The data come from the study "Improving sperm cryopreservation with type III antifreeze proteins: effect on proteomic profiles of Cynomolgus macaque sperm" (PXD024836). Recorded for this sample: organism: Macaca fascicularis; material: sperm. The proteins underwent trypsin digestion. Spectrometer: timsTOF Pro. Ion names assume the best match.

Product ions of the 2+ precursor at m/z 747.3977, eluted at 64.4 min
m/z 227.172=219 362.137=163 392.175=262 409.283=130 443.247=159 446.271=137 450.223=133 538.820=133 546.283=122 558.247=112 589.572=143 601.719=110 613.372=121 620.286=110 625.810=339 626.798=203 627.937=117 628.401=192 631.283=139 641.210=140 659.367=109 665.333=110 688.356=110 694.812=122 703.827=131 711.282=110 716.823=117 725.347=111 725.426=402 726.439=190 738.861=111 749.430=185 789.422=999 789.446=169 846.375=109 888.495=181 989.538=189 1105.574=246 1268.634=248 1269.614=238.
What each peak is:
227.172  b2
392.175  int(LYD)
446.271  y3
625.810  y10-NH3++
725.426  y6-CH4SO
789.422  y6
888.495  y7
989.538  y8
Best match: ILYDTVPVM[Oxidation]WLK (probable, 85%)
Modified residues: oxidation on M9
Elemental formula: C72H112N14O18S
Calculated monoisotopic mass: 1492.8000 Da
Mass error: -12.8 ppm
Bond coverage: 5 of 11